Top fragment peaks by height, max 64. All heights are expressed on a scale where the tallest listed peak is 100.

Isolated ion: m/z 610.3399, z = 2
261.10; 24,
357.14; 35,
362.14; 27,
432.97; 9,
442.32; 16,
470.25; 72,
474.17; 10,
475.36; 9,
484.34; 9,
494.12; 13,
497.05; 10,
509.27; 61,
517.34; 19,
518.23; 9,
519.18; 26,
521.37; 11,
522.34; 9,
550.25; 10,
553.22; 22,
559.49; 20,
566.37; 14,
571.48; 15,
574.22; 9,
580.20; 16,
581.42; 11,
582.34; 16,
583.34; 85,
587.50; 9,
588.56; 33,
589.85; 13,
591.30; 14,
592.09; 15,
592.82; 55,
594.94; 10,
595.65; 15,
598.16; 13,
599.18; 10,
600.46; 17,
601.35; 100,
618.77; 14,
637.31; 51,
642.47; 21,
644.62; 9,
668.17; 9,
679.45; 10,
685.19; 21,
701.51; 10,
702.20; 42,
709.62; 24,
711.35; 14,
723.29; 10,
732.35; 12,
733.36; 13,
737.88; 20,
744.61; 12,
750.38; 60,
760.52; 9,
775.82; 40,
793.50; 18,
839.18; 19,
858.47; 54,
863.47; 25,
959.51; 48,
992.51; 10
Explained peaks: [(261.10, "y(2) +NK"), (362.14, "y(3) +T"), (509.27, "y(4) +F"), (637.31, "y(5) +Q"), (750.38, "y(6) +L"), (863.47, "y(7) +I"), (992.51, "y(8) +E"), (357.14, "b(3) +[Carbamyl]-ALE"), (470.25, "b(4) +I"), (583.34, "b(5) +L"), (711.35, "b(6) +Q"), (858.47, "b(7) +F"), (959.51, "b(8) +T"), (732.35, "y(6)-H2O"), (733.36, "y(6)-NH3"), (442.32, "a(4)"), (601.35, "precursor-H2O 2+")]
Proposed sequence: [Carbamyl]-ALEILQFTNK [90%]
Mods: carbamylation on the N-terminus; Chemical formula: C55H90N14O17; Calculated mass: 1218.6608 Da; Intensity explained: 48%; Bond coverage: 7 of 9; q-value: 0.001; Protein match: Large ribosomal subunit protein uL22 (rplV, A0A1E7YTX1); Residues: 32-41; Stretches of unproven order: A1-L2, N9-K10

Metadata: The analysed material came from Acidithiobacillus caldus. Recorded for this sample: strain: DSM 8584; genome: GCF_000175575.2; setting: axenic continuous culture, 38 °C; medium: Mackintosh basal salt medium with 5 mM potassium tetrathionate, pH 2.0. Protein digestion was performed with trypsin. The peptide ions were fragmented by CID; the mass spectrometer was LTQ Orbitrap Elite. Low-resolution MS/MS; allow 0.5 m/z on fragment masses.